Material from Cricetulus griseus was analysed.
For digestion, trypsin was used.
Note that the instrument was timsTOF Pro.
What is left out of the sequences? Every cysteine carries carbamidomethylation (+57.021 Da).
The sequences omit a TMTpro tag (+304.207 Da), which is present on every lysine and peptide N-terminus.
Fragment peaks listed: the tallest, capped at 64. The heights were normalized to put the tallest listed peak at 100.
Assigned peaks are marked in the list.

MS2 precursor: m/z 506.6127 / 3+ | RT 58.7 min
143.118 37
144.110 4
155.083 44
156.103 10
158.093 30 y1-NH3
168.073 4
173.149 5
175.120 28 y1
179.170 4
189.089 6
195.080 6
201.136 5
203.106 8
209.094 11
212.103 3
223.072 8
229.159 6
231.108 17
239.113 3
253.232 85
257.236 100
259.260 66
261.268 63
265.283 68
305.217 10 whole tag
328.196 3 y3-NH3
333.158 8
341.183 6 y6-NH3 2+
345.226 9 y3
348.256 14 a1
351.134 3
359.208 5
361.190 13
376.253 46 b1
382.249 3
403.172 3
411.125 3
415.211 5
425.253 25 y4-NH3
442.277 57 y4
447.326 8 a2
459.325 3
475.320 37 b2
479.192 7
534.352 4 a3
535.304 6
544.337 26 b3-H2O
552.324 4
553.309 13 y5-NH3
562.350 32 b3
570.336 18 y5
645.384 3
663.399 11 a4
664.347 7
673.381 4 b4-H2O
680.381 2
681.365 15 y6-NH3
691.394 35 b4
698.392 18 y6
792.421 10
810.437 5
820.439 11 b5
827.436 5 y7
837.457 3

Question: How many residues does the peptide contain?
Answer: It has 11 residues.

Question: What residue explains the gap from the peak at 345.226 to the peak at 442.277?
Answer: The gap is 97.051, which matches proline (P), residue mass 97.053.

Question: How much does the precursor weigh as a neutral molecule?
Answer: 1516.816 Da, found by subtracting 1.00728 from the m/z and multiplying the difference by 3.

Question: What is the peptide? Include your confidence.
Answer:
- AVSEEQQPGLR: 0.99

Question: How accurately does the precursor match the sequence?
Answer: Theoretical m/z 506.6129; mass error -0.5 ppm.